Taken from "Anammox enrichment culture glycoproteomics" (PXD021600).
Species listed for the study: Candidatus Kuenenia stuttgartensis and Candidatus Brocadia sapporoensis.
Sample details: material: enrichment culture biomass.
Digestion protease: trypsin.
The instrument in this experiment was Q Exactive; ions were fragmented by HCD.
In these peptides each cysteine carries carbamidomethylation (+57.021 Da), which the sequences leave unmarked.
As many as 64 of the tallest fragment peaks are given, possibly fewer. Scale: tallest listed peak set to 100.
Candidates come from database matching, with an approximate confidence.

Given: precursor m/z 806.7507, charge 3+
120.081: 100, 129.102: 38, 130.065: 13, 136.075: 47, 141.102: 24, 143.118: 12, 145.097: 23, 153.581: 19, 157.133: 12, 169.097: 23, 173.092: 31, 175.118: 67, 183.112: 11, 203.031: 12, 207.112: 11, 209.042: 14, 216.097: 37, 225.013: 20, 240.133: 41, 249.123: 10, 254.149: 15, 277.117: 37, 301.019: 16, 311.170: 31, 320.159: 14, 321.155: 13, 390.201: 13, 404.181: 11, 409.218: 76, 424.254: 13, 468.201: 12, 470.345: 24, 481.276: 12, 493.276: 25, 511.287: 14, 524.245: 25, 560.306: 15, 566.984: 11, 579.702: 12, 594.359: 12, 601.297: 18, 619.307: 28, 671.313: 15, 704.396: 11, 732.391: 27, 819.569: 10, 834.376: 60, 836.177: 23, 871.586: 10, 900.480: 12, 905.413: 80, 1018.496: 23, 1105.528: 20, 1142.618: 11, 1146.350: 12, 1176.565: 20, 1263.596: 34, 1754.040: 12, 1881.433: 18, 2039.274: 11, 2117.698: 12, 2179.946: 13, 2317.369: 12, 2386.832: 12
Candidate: TAFELGIPAAALSASLAYFDAYR
Confidence: almost certain, 99%
Precursor mass error: +1.5 ppm
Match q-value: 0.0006
Protein: 6-phosphogluconate dehydrogenase, decarboxylating (gnd, Q1PUZ1)
Position in protein: 413-435
Observed mass: 2417.230 Da
Order taken from the database: T1-A2, E4-G6, P8-A9, A10-L12, A21-Y22
Assigned peaks: 120.081 = imm(F), 905.413 = y7, 409.218 = y3, 175.118 = y1, 834.376 = y6, 136.075 = imm(Y), 240.133 = PAA internal, 277.117 = FE internal, 1263.596 = y11, 311.170 = PAAA internal, 173.092 = b2, 619.307 = b6, 732.391 = b7, 524.245 = y4, 141.102 = PA-CO internal, 145.097 = a2, 169.097 = PA internal, 1018.496 = y8, 1105.528 = y9, 1176.565 = y10, 601.297 = b6-H2O, 671.313 = y5, 320.159 = b3, 511.287 = PAAALS internal, 321.155 = y2-NH3, 390.201 = FEL internal, 424.254 = PAAAL internal, 900.480 = b9, 704.396 = a7, 249.123 = FE-CO internal